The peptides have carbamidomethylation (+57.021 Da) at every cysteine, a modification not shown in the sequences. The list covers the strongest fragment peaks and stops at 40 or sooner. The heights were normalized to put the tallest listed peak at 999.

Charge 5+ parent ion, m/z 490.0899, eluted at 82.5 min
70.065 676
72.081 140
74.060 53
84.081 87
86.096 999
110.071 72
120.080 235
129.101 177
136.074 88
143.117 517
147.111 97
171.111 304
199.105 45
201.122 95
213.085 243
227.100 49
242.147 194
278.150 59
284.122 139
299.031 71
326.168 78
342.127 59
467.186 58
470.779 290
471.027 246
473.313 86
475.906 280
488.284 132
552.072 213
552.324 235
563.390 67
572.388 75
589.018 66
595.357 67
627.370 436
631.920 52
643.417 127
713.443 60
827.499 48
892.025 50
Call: GLAPDLPEDLYHLIKKAVAVRK, 0.99
Theoretical neutral mass: 2445.4108 Da
Intensity explained: 71%
Cleavages seen: 12 of 21
Organism: Homo sapiens
Residues the ladder does not order: G1-L2, P4-L6, D9-L10, L13-K16, A19-R21
Identified fragments:
ion	m/z
imm(L/I)	86.096
imm(P)	70.065
a2	143.117
y16+++	627.370
b2	171.111
int PD	213.085
b3	242.147
y1-H2O	129.101
imm(V)	72.081
int APD	284.122
y6	643.417
y1	147.111
imm(Y)	136.074
imm(K-NH3)	84.081
y4	473.313
int PDL	326.168
y5	572.388
imm(H)	110.071
y10++	563.390
y12++	713.443
int PED	342.127
y1++	74.060
y11++	631.920
y15++	892.025
int PE	227.100
y14++	827.499
int PE-CO	199.105

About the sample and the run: Derived from Homo sapiens. Recorded for this sample: strain: U2OS; material: cells; method: SILAC labelling, Q Exactive. enzyme=trypsin. The spectra were recorded with HCD fragmentation.